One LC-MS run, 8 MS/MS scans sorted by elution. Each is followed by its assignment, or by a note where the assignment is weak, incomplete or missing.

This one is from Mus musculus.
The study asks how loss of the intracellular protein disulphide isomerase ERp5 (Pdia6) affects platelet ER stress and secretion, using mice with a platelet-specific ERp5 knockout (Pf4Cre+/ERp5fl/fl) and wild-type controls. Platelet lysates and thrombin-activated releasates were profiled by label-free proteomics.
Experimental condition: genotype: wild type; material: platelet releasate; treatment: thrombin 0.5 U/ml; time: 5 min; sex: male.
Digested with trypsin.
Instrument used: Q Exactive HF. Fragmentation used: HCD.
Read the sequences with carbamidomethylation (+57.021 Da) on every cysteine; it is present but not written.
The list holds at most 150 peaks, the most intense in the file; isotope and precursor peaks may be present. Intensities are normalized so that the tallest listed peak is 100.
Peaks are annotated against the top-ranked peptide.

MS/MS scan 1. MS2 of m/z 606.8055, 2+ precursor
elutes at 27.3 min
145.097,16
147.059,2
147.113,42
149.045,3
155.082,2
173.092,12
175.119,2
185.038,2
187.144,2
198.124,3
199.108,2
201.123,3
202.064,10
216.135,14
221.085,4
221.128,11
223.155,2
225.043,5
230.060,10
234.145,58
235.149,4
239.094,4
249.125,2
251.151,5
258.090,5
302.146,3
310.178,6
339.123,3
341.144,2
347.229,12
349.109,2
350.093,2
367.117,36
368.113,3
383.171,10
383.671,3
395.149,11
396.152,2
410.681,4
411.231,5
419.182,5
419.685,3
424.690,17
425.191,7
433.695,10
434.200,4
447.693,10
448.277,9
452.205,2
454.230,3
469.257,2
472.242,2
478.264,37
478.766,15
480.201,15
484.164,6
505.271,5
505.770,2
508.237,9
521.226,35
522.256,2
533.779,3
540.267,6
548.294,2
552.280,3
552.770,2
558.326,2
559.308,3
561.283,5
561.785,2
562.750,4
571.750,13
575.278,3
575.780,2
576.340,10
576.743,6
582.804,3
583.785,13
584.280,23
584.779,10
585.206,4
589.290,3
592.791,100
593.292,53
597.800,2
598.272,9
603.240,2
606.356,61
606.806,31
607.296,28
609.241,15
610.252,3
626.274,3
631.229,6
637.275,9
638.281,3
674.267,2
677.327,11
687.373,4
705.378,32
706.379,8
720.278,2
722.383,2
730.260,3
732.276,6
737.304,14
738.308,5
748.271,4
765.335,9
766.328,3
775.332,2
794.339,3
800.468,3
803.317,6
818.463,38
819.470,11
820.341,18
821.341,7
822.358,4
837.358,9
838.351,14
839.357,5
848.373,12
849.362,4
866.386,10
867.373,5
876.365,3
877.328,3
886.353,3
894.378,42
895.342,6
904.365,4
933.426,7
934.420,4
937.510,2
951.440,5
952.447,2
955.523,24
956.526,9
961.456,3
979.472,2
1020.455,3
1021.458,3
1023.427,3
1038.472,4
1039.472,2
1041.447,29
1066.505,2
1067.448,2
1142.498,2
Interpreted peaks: -
Candidate: not identified
Precursor neutral mass: 1211.596 Da

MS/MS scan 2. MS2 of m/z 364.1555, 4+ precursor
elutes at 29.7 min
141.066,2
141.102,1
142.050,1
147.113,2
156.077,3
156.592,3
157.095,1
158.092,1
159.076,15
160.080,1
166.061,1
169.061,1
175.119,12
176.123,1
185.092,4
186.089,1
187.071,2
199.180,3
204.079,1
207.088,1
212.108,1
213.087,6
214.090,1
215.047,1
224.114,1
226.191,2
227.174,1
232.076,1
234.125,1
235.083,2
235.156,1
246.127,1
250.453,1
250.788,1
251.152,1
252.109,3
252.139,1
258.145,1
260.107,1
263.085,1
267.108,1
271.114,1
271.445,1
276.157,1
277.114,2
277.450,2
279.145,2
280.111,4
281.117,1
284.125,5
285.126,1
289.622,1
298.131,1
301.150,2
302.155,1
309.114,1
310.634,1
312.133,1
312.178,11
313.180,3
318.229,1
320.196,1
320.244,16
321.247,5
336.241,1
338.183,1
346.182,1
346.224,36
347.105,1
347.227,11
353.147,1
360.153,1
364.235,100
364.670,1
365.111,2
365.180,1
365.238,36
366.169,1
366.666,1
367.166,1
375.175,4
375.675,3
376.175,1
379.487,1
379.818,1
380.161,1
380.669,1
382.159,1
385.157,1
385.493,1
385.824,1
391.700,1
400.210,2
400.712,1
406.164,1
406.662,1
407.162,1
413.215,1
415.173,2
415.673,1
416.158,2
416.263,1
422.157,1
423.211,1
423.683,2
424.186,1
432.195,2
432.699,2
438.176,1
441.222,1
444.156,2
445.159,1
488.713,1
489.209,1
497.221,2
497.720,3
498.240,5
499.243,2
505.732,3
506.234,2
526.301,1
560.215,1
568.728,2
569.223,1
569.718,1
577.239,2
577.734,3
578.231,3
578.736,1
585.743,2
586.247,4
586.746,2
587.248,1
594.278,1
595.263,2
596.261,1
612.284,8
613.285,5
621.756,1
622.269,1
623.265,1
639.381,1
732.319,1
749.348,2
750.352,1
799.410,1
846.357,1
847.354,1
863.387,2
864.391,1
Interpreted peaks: y1 = 175.119; y2 = 312.178; y2^2 = 156.592; y3 = 441.222; y4 = 498.240; y5 = 612.284; y6 = 749.348; y6^2 = 375.175; y6^3 = 250.453; y7 = 863.387; y7^2 = 432.195; y8^2 = 505.732; y9^2 = 585.743; b2 = 213.087; b3 = 284.125; b4 = 444.156; y1-NH3 = 158.092; y3-H2O = 423.211; y3-H2O^2 = 212.108; y5-H2O = 594.278; y5-NH3 = 595.263; y5-NH3^2 = 298.131; y6-NH3 = 732.319; y6-H2O^2 = 366.169; y6-NH3^2 = 366.666; y7-NH3 = 846.357; y7-NH3^2 = 423.683; y8-NH3^2 = 497.221; y9-NH3^2 = 577.239; a2 = 185.092; a4 = 416.158; int. DAC = 347.105; int. HNGE = 438.176; y2^2+i = 157.095; y1+i = 176.123; b2+i = 214.090; y6^3+i = 250.788; b3+i = 285.126; y2+i = 313.180; y6-NH3^2+i = 367.166; y6^2+i = 375.675; y6^2+2i = 376.175; y7-NH3^2+i = 424.186; y7^2+i = 432.699; b4+i = 445.159; y4+i = 499.243; y8^2+i = 506.234; y5-NH3+i = 596.261; y5+i = 613.285; y6+i = 750.352; y7+i = 864.391
Candidate: PDACFNHNGEHR
Assignment confidence: confident, 99%
Protein: Thrombospondin-1 (Thbs1, P35441) | Residues: 596-607 | Species: Mus musculus | Precursor neutral mass: 1452.593 Da | Cleavage: one end was not made by the enzyme

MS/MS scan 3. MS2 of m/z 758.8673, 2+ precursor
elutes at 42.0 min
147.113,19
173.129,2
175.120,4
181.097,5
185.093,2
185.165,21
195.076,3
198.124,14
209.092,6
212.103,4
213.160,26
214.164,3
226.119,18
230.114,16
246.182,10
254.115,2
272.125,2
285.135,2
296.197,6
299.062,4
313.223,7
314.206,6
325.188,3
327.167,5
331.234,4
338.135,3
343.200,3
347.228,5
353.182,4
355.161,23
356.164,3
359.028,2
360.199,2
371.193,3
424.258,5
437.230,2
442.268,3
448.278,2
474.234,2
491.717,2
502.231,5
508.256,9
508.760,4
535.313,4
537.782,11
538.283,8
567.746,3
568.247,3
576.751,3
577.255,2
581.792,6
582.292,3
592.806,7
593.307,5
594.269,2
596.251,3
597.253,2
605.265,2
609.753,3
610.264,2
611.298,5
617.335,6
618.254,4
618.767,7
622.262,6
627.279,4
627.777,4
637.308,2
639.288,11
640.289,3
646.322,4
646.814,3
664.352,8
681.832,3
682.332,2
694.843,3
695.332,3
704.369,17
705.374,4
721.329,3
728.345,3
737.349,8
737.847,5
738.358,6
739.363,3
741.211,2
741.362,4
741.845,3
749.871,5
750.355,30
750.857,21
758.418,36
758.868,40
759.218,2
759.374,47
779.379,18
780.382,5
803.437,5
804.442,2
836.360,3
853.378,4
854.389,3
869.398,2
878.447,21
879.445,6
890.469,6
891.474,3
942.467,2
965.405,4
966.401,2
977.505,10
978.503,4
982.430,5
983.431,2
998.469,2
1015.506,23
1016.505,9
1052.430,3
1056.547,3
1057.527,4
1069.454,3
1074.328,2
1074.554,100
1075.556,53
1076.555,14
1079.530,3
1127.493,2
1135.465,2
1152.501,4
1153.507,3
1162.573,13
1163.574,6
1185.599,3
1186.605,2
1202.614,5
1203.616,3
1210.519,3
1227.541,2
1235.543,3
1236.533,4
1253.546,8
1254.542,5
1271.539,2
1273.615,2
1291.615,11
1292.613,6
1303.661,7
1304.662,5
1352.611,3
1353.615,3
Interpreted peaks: y1 = 147.113; y2 = 246.182; y3 = 347.228; y4 = 448.278; y5 = 535.313; y6 = 664.352; y7 = 779.379; y8 = 878.447; y9 = 1015.506; y9^2 = 508.256; y10 = 1162.573; y10^2 = 581.792; y11 = 1291.615; y12^2 = 681.832; b2 = 226.119; b3 = 355.161; b4 = 502.231; b5 = 639.288; b7 = 853.378; b8 = 982.430; b8^2 = 491.717; b9 = 1069.454; y9-NH3 = 998.469; y11-H2O = 1273.615; y11-H2O^2 = 637.308; b2-NH3 = 209.092; b3-NH3 = 338.135; b5-NH3 = 622.262; b6-NH3 = 721.329; b7-NH3 = 836.360; b8-NH3 = 965.405; b9-NH3 = 1052.430; b10-H2O = 1152.501; b10-H2O^2 = 576.751; b11-H2O = 1253.546; b11-H2O^2 = 627.279; b12-H2O = 1352.611; a2 = 198.124; a3 = 327.167; a4 = 474.234; a5 = 611.298; p-H2O^2 = 749.871; p-NH3^2 = 750.355; p^2 = 758.868; int. FH = 285.135; b3+i = 356.164; y9^2+i = 508.760; b10-H2O^2+i = 577.255; y10^2+i = 582.292; b11-H2O^2+i = 627.777; b5+i = 640.289; y12^2+i = 682.332; p-NH3^2+i = 750.857; p^2+i = 759.374; y7+i = 780.382; y8+i = 879.445; b8-NH3+i = 966.401; b8+i = 983.431; y9+i = 1016.505; b10-H2O+i = 1153.507; y10+i = 1163.574; b11-H2O+i = 1254.542; y11+i = 1292.613; b12-H2O+i = 1353.615
Candidate: [Delta:H(2)C(2)]-QAEFHVDESTTVK
Assignment confidence: likely, 70%
Lower-ranked matches: none of these (unlikely, 30%)
Precursor neutral mass: 1515.720 Da

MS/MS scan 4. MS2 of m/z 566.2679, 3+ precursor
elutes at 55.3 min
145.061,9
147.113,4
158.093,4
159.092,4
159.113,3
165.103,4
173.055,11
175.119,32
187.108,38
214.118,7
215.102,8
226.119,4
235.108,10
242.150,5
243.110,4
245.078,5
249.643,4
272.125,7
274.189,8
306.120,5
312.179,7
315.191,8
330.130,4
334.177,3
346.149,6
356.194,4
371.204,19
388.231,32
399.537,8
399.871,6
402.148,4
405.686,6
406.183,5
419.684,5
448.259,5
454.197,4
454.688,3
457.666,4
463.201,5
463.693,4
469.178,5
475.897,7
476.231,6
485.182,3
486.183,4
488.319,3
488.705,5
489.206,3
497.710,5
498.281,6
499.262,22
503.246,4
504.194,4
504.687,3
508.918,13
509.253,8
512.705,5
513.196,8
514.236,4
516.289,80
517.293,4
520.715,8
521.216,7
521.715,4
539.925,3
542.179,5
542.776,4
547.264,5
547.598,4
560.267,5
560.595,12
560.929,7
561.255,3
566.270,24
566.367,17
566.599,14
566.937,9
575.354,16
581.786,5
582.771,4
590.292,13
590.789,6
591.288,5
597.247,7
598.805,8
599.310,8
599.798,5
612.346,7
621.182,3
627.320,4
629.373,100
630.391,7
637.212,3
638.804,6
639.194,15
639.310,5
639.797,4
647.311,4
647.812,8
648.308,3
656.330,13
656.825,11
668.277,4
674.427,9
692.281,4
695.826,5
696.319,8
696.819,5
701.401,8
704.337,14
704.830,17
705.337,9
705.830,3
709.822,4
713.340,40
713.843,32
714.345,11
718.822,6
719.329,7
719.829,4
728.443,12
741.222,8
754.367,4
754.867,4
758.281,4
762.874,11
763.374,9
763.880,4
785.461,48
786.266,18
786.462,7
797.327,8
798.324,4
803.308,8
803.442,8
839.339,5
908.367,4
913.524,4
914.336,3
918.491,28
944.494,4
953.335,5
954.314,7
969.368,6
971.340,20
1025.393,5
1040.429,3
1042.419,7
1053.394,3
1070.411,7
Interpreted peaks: y1 = 175.119; y2 = 274.189; y3 = 388.231; y4 = 516.289; y5 = 629.373; y5^2 = 315.191; y6 = 728.443; y7 = 785.461; y8 = 913.524; y11^2 = 656.330; y12^2 = 713.340; y12^3 = 475.897; y13^2 = 762.874; y14^3 = 547.264; b2 = 173.055; b3 = 272.125; b6 = 637.212; b9 = 969.368; y1-NH3 = 158.093; y3-NH3 = 371.204; y4-H2O = 498.281; y4-NH3 = 499.262; y5-NH3 = 612.346; y11-H2O^2 = 647.311; y11-NH3^2 = 647.812; y12-H2O^2 = 704.337; y12-NH3^2 = 704.830; y13-NH3^2 = 754.367; a2 = 145.061; p-H2O^3 = 560.267; p-NH3^3 = 560.595; p^3 = 566.270; int. DV-CO = 187.108; int. VN = 214.118; int. DV = 215.102; int. LQ = 242.150; int. QN = 243.110; int. LQN = 356.194; y12^3+i = 476.231; y4+i = 517.293; y14^3+i = 547.598; p-NH3^3+i = 560.929; p^3+i = 566.599; p^3+2i = 566.937; y11-NH3^2+i = 648.308; y12-NH3^2+i = 705.337; y12^2+i = 713.843; y12^2+2i = 714.345; y13-NH3^2+i = 754.867; y13^2+i = 763.374; y13^2+2i = 763.880; y7+i = 786.462
Candidate: GDVNDNFQGVLQNVR with a sodium ion in place of a proton (+21.982 Da); the site is not settled
Assignment confidence: probable, 90%
Protein: Thrombospondin-1 (Thbs1, P35441) | Residues: 202-216 | Species: Mus musculus | Precursor neutral mass: 1695.782 Da

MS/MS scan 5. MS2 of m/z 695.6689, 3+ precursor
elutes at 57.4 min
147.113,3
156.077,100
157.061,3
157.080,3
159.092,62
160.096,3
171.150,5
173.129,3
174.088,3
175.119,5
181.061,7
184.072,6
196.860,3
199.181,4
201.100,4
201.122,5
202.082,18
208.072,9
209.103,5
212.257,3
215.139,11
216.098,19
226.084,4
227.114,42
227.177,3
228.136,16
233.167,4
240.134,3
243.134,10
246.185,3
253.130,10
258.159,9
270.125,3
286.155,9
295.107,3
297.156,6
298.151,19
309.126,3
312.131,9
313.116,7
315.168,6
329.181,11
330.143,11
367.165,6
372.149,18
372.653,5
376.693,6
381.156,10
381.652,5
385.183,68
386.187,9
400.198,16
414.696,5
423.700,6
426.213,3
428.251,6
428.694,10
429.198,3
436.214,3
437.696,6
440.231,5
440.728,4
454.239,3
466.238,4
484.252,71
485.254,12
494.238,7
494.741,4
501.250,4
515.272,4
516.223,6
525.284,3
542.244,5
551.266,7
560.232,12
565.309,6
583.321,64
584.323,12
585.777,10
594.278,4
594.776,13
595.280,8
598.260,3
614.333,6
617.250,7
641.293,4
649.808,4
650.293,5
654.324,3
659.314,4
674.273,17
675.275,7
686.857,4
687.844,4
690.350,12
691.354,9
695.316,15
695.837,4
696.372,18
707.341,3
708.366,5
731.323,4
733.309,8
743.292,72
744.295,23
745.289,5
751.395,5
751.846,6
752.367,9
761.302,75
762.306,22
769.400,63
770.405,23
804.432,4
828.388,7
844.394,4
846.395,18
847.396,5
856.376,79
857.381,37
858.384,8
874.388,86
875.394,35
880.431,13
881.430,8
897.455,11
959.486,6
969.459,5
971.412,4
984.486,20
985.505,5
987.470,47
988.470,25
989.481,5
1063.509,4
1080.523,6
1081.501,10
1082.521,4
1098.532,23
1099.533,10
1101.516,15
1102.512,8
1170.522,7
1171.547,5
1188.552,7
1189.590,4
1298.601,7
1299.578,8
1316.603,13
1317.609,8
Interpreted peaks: -
Candidate: unassigned
Precursor neutral mass: 2083.985 Da

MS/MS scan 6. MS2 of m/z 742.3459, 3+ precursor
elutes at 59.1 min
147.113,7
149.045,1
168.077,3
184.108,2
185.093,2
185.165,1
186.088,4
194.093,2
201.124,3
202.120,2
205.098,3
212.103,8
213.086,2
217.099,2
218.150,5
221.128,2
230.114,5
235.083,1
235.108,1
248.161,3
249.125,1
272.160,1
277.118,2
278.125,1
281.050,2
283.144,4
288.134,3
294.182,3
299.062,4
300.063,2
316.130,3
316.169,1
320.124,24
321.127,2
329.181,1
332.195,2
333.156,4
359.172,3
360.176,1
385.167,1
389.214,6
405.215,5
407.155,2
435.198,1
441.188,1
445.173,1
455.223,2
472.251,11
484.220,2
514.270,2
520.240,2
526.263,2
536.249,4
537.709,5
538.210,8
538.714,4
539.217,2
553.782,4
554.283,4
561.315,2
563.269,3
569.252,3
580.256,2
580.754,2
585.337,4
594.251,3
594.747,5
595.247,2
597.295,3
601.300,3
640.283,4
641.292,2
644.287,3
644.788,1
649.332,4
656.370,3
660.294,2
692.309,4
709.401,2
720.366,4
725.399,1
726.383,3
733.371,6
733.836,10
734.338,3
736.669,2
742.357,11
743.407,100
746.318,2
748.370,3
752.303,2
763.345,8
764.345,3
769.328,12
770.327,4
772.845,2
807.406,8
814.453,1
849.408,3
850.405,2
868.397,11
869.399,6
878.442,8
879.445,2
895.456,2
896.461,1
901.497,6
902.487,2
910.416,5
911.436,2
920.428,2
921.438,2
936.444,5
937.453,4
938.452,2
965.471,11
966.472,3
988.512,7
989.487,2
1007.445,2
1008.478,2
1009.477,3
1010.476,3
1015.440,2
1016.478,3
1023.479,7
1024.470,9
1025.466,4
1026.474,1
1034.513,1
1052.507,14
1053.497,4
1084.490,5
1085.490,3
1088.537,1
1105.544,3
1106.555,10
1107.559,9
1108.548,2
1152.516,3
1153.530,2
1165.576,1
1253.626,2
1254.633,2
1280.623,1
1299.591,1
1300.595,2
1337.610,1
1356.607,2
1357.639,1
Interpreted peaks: y1 = 147.113; y2 = 218.150; y5 = 563.269; y6 = 692.309; y7 = 763.345; y8 = 910.416; y9 = 1024.470; y12 = 1357.639; b2 = 278.125; b3 = 441.188; b4 = 569.252; b5 = 640.283; b6 = 769.328; b6^2 = 385.167; b7 = 868.397; y2-NH3 = 201.124; y3-H2O = 329.181; y7-NH3 = 746.318; y9-NH3 = 1007.445; b6-NH3 = 752.303; b9-H2O = 1084.490; p-NH3^3 = 736.669; int. NFA = 333.156; b5+i = 641.292; y7+i = 764.345; b6+i = 770.327; b7+i = 869.399; y9+i = 1025.466; y9+2i = 1026.474; b9-H2O+i = 1085.490
Candidate: [Delta:H(2)C(2)]-NHYQAEVFSVNFAESEEAK
Assignment confidence: likely, 80%
Lower-ranked matches: none of these (unlikely, 20%)
Precursor neutral mass: 2224.016 Da

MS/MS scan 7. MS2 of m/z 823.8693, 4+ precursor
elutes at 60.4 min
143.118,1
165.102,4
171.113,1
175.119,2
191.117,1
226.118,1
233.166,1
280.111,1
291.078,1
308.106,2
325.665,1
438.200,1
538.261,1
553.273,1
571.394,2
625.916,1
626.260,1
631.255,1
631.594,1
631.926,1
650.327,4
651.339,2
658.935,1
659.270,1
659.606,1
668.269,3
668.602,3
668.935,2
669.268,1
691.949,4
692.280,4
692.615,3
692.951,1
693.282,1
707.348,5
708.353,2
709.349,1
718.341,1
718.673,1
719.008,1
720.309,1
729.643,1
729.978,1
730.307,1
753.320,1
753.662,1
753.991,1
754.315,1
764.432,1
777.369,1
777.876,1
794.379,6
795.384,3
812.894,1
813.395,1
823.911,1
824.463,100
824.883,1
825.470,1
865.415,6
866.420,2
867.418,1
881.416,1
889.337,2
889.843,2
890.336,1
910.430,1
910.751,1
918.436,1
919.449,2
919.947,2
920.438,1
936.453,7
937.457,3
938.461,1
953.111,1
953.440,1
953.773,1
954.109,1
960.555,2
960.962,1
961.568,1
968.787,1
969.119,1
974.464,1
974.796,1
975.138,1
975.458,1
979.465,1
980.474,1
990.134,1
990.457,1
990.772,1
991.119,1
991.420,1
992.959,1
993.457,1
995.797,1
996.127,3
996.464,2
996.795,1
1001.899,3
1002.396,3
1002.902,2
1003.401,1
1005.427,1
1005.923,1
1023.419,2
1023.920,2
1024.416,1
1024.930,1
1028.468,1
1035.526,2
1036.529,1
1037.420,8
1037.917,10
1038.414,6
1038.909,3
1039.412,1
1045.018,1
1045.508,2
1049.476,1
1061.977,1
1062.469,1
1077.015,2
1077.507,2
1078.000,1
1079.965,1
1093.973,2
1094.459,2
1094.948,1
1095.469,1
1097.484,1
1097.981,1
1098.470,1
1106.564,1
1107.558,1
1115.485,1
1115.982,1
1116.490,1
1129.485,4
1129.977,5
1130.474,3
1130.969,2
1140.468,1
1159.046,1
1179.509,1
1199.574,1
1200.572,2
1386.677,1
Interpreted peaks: -
Candidate: unidentified
Precursor neutral mass: 3291.448 Da

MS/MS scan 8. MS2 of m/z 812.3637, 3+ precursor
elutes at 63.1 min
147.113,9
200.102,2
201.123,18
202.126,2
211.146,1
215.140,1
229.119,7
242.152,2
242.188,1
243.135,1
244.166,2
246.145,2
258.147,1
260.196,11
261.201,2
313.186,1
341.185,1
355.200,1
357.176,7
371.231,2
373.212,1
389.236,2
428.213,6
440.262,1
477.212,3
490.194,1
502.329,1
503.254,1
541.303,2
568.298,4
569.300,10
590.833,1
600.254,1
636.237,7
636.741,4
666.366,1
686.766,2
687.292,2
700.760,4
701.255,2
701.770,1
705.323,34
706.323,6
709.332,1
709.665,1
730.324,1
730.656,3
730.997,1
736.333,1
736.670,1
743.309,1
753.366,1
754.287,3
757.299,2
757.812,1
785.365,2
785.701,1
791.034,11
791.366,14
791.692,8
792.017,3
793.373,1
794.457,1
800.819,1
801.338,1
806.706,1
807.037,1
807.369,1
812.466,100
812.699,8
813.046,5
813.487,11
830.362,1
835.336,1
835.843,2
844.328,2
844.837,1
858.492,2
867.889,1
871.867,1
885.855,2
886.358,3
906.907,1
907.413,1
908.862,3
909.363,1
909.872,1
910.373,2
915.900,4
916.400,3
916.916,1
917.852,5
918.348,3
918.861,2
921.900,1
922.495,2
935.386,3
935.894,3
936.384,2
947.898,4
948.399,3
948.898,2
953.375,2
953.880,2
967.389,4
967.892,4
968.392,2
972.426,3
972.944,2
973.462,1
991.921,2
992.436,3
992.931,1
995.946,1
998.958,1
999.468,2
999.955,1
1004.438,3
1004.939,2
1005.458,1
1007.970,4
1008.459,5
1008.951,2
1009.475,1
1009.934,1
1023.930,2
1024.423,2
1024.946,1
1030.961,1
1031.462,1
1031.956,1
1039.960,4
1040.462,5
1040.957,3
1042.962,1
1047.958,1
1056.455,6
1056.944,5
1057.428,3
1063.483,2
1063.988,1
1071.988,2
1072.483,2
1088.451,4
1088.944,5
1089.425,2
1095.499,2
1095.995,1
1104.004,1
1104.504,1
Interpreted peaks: y1 = 147.113; y2 = 260.196; y3 = 389.236; y4 = 502.329; y8 = 922.495; y15^2 = 867.889; y16^2 = 947.898; y17^2 = 1004.438; y18^2 = 1039.960; y19^2 = 1104.004; y19^3 = 736.333; b2 = 229.119; b3 = 357.176; b4 = 428.213; b5 = 541.303; y2-H2O = 242.188; y3-H2O = 371.231; y8-CH4SO = 858.492; y14-H2O^2 = 830.362; y16-CH4SO^2 = 915.900; y18-H2O^2 = 1030.961; y19-CH4SO^2 = 1071.988; a2 = 201.123; p-CH4SO^3 = 791.034; int. GLS = 258.147; int. LQA = 313.186; a2+i = 202.126; y2+i = 261.201; y19^3+i = 736.670; p-CH4SO^3+i = 791.366; y16-CH4SO^2+i = 916.400; y16^2+i = 948.399; y16^2+2i = 948.898; y17^2+i = 1004.939; y18-H2O^2+i = 1031.462; y18-H2O^2+2i = 1031.956; y18^2+i = 1040.462; y18^2+2i = 1040.957; y19-CH4SO^2+i = 1072.483; y19^2+i = 1104.504
Candidate: DLQAICGLSCDELSSM[Oxidation]VLELK with a calcium ion in place of two protons (+37.947 Da); the site is not settled
Assignment confidence: probable, 90%
Protein: Thrombospondin-1 (Thbs1, P35441) | Residues: 265-285 | Species: Mus musculus | Precursor neutral mass: 2434.069 Da